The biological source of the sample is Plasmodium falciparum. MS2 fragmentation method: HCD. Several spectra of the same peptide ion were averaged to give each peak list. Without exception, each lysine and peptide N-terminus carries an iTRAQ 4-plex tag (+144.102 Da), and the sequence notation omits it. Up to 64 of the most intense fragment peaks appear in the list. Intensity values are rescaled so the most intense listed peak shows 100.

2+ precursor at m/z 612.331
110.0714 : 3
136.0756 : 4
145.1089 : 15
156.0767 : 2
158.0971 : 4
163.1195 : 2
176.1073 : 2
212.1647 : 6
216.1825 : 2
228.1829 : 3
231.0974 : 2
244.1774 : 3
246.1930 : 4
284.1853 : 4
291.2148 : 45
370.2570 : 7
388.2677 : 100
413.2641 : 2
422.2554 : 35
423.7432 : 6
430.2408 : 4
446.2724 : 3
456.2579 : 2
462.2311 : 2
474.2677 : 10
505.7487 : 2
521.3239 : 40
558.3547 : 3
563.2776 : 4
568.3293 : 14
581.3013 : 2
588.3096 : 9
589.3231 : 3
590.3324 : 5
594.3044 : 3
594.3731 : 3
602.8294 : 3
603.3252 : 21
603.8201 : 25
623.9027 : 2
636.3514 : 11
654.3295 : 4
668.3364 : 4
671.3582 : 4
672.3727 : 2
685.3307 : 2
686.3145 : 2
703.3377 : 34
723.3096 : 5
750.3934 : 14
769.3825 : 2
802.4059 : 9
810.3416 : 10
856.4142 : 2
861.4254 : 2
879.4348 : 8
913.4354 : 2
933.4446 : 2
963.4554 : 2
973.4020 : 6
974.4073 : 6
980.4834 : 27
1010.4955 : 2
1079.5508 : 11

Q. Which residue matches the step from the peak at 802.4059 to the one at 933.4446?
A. Here the gap is 131.0387, a match for methionine (M) with its residue mass of 131.0405.

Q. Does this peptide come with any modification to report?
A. No reportable modification.

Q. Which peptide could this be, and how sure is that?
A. VTENDVMK
Posterior probability: 99%

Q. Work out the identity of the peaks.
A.
  145.1089 cleaved tag
  216.1825 a1+
  231.0974 internal-TE
  244.1774 b1+
  291.2148 y1+
  422.2554 y2+
  446.2724 a3+
  456.2579 b3-H2O+
  474.2677 b3+
  521.3239 y3+
  588.3096 b4+
  589.3231 b4+ M+1
  603.3252 precursor-H2O++
  603.8201 precursor-NH3++
  636.3514 y4+
  685.3307 b5-H2O+
  686.3145 b5-NH3+
  703.3377 b5+
  750.3934 y5+
  802.4059 b6+
  861.4254 y6-H2O+
  879.4348 y6+
  933.4446 b7+
  963.4554 y7-NH3+
  980.4834 y7+

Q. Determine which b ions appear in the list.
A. b1, b3, b4, b5, b6 and b7.

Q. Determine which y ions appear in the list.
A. y1, y2, y3, y4, y5, y6 and y7.

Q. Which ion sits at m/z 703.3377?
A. m/z 703.3377 = b5+; the first 5 residues (VTEND), charge 1+.